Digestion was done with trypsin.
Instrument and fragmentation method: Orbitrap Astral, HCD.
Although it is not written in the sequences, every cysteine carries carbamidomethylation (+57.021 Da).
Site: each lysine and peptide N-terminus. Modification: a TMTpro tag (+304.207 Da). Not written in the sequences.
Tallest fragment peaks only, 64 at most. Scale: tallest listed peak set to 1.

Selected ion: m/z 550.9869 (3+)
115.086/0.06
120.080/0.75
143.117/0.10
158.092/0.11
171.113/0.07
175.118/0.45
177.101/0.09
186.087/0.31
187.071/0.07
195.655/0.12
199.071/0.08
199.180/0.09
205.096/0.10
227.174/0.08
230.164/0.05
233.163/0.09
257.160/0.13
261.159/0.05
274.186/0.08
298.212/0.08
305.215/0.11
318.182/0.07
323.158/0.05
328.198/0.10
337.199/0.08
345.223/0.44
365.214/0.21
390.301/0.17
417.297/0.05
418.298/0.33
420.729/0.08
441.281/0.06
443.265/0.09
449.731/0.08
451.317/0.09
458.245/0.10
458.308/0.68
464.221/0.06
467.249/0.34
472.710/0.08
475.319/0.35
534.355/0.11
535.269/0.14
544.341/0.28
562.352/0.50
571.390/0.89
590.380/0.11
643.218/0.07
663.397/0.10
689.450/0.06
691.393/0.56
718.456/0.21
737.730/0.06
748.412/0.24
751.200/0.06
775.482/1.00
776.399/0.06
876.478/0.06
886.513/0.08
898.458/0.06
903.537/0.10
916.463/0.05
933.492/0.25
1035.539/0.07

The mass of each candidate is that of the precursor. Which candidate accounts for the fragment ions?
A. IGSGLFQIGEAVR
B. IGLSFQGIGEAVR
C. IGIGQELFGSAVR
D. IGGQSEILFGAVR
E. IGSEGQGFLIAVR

Choice E (IGSEGQGFLIAVR). How many b and y ions match? 6 for A, 5 for B, 5 for C, 7 for D and 15 for E.

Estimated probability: 99%
Fragment annotation: 120.080 -> immonium F | 143.117 -> internal-AV-CO | 158.092 -> y1-NH3 | 171.113 -> internal-AV | 175.118 -> y1 | 177.101 -> internal-GF-CO | 186.087 -> internal-GQ | 187.071 -> internal-EG | 199.180 -> internal-LI-CO | 205.096 -> internal-GF | 227.174 -> internal-LI | 233.163 -> internal-FL-CO | 257.160 -> y2-NH3 | 261.159 -> internal-FL | 274.186 -> y2 | 298.212 -> internal-LIA | 305.215 -> intact tag | 318.182 -> internal-GFL | 328.198 -> y3-NH3 | 345.223 -> y3 | 390.301 -> a1 | 418.298 -> b1 | 441.281 -> y4-NH3 | 458.308 -> y4 | 475.319 -> b2 | 534.355 -> a3 | 544.341 -> b3-H2O | 562.352 -> b3 | 571.390 -> y5 | 663.397 -> a4 | 691.393 -> b4 | 718.456 -> y6 | 748.412 -> b5 | 775.482 -> y7 | 876.478 -> b6 | 886.513 -> y8-NH3 | 903.537 -> y8 | 916.463 -> b7-NH3 | 933.492 -> b7